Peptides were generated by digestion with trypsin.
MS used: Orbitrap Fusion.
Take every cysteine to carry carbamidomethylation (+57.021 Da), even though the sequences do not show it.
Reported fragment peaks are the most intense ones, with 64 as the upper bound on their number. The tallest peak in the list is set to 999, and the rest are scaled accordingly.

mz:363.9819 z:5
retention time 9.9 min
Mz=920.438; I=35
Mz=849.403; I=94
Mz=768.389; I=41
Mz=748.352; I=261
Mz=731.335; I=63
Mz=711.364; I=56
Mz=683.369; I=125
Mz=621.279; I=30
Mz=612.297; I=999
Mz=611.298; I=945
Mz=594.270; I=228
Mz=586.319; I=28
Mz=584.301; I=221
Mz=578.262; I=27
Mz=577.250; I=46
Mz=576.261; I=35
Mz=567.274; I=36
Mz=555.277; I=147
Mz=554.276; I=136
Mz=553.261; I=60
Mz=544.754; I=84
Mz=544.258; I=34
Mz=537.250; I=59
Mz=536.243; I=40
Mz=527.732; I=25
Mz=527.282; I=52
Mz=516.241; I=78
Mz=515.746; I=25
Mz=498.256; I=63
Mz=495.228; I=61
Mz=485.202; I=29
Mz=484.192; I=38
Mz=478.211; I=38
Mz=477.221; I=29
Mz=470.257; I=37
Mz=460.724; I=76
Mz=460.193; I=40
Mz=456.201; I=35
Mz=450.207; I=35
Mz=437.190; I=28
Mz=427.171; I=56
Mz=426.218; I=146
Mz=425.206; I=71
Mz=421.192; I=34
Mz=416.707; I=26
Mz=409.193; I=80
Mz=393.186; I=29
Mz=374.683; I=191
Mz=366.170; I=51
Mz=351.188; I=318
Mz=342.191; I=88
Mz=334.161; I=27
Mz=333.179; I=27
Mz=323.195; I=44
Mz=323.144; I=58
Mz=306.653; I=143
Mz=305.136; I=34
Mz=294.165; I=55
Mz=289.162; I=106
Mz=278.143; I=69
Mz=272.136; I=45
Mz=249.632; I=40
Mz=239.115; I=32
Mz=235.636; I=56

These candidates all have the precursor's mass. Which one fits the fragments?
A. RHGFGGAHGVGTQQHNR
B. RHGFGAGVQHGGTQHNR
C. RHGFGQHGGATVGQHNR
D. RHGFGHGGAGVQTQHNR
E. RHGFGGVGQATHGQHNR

It's E: RHGFGGVGQATHGQHNR. Ion matches (b and y): 12 for A, 10 for B, 11 for C, 9 for D and 21 for E.

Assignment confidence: very high, 99%
Peak identities: y2 = 289.162 | y3 = 426.218 | y4 = 554.276 | y5 = 611.298 | y6 = 748.352 | y6(2+) = 374.683 | y7 = 849.403 | y7(2+) = 425.206 | y8 = 920.438 | y8(2+) = 460.724 | y10(2+) = 553.261 | b2 = 294.165 | b3 = 351.188 | b4 = 498.256 | b4(2+) = 249.632 | b5 = 555.277 | b5(2+) = 278.143 | b6 = 612.297 | b6(2+) = 306.653 | b7 = 711.364 | b8 = 768.389 | y2-17 = 272.136 | y3-17 = 409.193 | y4-17 = 537.250 | y5-17 = 594.270 | y6-17 = 731.335 | y6-17(2+) = 366.170 | y9-18(2+) = 515.746 | y9-17(2+) = 516.241 | y10-18(2+) = 544.258 | y10-17(2+) = 544.754 | b3-18 = 333.179 | b3-17 = 334.161 | a3 = 323.195 | a4 = 470.257 | a5 = 527.282 | a6 = 584.301 | a7 = 683.369 | HGQ internal = 323.144 | GQHN internal = 437.190